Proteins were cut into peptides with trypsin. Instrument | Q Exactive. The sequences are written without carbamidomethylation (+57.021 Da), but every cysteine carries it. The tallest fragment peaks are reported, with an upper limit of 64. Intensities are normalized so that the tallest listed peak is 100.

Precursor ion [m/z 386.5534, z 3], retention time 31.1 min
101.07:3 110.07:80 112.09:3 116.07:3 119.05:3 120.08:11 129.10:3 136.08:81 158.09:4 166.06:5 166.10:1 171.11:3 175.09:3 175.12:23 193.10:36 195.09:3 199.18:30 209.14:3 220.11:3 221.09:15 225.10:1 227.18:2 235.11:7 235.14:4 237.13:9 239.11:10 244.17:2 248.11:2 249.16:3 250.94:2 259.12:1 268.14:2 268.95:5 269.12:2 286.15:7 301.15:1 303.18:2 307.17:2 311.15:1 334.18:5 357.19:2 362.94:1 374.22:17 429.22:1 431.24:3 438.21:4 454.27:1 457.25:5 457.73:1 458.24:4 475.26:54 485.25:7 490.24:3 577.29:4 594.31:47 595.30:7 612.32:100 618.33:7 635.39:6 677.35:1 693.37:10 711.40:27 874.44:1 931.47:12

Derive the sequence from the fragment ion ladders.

The precursor's neutral mass is 1156.638 Da, given m/z 386.5534 and charge 3+.

Starting from water plus a proton (19.018), the y series reads from the C-terminus:
y1 175.12: +156.10 = R
y2 303.18: +128.06 = Q
y3 374.22: +71.04 = A
y4 475.26: +101.04 = T
y5 612.32: +137.06 = H
y6 711.40: +99.08 = V
What is left from the last y ion to MH+: 446.25 = an unassigned stretch

Together the steps give {446.25}VHTAQR, with each open stretch written as its mass.

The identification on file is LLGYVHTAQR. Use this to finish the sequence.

LLGY accounts for the 446.25 gap (calc. 446.253).
The whole peptide comes to 1156.635 Da, against 1156.638 measured.

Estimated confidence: 0.99
Annotation: 101.07 imm. Q; 110.07 imm. H; 112.09 imm. R-NH3; 136.08 imm. Y; 158.09 y1-NH3; 171.11 int LG; 175.12 y1; 193.10 int GY-CO; 199.18 a2; 209.14 int VH-CO; 221.09 int GY; 227.18 b2; 237.13 int VH; 239.11 int HT; 286.15 y2-NH3; 303.18 y2; 334.18 int LGY; 357.19 y3-NH3; 374.22 y3; 429.22 y7-NH3++; 438.21 int HTAQ; 458.24 y4-NH3; 475.26 y4; 594.31 y5-H2O; 612.32 y5; 693.37 y6-H2O; 711.40 y6